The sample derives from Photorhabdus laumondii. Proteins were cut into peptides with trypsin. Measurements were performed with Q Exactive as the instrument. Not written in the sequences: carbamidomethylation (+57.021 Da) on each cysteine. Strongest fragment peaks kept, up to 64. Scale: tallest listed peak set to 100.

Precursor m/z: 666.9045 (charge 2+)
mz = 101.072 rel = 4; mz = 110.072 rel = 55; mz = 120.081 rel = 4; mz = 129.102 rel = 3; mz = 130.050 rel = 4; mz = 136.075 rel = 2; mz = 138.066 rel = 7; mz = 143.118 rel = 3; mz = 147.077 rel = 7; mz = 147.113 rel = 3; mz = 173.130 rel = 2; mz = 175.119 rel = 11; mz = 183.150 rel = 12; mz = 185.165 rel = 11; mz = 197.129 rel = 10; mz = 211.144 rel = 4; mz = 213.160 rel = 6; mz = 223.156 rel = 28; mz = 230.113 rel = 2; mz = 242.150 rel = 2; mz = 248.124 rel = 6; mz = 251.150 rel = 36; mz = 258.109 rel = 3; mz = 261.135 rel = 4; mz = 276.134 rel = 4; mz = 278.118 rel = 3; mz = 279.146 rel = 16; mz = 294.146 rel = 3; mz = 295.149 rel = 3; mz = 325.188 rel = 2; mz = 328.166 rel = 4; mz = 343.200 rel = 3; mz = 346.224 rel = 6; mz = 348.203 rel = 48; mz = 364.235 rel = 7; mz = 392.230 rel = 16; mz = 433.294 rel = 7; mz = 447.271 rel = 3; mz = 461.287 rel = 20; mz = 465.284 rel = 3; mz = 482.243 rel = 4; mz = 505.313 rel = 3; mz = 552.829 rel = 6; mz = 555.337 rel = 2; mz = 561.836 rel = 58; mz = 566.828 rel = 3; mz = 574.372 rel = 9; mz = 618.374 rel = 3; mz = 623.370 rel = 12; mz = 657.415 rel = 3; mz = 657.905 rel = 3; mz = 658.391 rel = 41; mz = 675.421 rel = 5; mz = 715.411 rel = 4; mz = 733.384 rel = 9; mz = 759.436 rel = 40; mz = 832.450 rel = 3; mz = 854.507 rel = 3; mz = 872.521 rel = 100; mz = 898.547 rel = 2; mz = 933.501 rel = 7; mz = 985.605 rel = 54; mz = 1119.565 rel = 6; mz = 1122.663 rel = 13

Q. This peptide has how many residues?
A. Its length is 12 residues.

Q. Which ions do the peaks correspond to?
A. 175.119 (y1 +R), 658.391 (y6), 759.436 (y7 +T), 872.521 (y8 +L), 985.605 (y9 +I), 1122.663 (y10 +H), 561.836 (y10++), 618.374 (y11++ +I), 211.144 (b2 +PI), 348.203 (b3 +H), 461.287 (b4 +I), 574.372 (b5 +L), 675.421 (b6 +T), 854.507 (y8-H2O), 552.829 (y10-H2O++), 657.415 (b6-H2O), 183.150 (a2), 433.294 (a4), 657.905 (p-H2O++), 223.156 (internal-IH-CO), 251.150 (internal-IH), 364.235 (internal-IHI), 465.284 (internal-HILT), 110.072 (Imm-H)

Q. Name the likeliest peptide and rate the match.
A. {"PIHILTPISSVR": "99%"}